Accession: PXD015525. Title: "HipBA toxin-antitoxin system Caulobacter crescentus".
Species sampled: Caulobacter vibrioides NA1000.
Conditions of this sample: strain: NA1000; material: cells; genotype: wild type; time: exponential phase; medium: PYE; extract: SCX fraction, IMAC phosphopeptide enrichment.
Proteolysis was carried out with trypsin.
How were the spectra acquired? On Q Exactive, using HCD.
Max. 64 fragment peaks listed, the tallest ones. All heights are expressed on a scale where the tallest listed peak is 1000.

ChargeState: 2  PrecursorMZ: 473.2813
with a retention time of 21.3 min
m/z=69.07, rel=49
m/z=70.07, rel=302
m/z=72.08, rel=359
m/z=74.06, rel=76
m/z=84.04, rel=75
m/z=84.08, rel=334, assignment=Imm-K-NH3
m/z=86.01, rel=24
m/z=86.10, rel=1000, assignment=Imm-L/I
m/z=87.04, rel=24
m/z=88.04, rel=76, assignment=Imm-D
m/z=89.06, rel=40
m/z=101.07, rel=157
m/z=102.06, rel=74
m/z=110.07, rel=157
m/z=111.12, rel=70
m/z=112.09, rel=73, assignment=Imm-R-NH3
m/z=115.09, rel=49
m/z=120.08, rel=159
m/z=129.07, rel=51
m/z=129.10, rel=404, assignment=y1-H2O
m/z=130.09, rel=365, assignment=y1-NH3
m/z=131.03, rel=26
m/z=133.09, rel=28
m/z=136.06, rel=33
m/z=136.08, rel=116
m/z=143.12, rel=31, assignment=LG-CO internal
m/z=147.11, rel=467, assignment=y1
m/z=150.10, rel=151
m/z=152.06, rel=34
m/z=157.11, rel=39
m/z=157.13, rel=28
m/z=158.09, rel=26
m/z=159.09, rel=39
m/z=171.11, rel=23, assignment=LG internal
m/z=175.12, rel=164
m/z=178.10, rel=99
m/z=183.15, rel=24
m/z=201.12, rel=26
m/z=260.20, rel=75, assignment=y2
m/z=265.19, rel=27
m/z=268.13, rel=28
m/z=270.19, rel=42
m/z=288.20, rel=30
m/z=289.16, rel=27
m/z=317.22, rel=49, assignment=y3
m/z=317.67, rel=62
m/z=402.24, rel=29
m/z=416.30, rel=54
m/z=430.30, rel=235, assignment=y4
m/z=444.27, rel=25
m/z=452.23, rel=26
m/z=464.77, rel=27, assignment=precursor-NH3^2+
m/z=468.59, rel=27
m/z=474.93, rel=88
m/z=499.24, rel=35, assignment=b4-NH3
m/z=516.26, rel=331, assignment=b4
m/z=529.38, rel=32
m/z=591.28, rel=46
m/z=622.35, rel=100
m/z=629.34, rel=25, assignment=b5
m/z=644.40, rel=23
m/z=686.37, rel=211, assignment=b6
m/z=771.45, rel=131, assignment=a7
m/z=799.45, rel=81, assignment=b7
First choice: RMLDLGLK
ID confidence: strong
Chemical formula: C41H76N12O11S | Calculated mass: 944.5477 Da | Error: +0.3 ppm | Share of listed intensity explained: 56% | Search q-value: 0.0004 | Taxon: Caulobacter vibrioides | Neutral mass: 944.548 Da | Stretches of unproven order: R1-D4